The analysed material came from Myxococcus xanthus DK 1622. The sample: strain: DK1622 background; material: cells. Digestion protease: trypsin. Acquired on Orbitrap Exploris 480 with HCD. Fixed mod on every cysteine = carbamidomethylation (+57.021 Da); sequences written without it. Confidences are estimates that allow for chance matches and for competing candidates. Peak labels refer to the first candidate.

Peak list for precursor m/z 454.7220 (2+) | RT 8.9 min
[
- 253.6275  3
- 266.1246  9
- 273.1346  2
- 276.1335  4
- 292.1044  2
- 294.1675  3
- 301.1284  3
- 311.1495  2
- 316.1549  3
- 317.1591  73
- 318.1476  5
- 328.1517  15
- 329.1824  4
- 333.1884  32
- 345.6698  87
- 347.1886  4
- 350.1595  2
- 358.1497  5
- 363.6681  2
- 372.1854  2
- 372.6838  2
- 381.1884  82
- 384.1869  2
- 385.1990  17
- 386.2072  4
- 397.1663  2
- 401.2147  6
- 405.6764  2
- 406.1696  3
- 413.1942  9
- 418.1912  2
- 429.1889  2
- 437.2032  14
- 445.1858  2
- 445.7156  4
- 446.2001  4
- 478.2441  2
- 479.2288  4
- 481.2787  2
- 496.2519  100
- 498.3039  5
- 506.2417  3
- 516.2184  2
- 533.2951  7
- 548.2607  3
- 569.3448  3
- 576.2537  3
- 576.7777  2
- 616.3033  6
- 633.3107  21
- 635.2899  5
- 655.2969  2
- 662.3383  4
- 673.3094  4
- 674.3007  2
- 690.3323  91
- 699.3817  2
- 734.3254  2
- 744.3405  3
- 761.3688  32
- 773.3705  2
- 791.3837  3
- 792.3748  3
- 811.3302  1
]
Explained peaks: 333.1884 y3 +SAR, 496.2519 y4 +Y, 633.3107 y5 +H, 317.1591 y5^2+, 690.3323 y6 +G, 345.6698 y6^2+, 761.3688 y7 +A, 381.1884 y7^2+, 276.1335 b3 +FAG, 413.1942 b4 +H, 576.2537 b5 +Y, 734.3254 b7 +SA, 478.2441 y4-H2O, 479.2288 y4-NH3, 673.3094 y6-NH3, 744.3405 y7-NH3, 372.1854 y7-H2O^2+, 385.1990 a4, 548.2607 a5, 445.7156 precursor-H2O^2+, 266.1246 AGH internal, 273.1346 HY-CO internal, 301.1284 HY internal, 358.1497 GHY internal, 429.1889 AGHY internal, 445.1858 GHYS internal
Peptide matches:
1) FAGHYSAR (99%)
Mods: none
Molecular formula: C41H57N13O11
Precursor error: -0.7 ppm
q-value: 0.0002
From protein: 2-oxoisovalerate dehydrogenase subunit alpha (MXAN_4564, Q1D3P1)
Measured neutral mass: 907.429 Da
Termini: one end was not made by the enzyme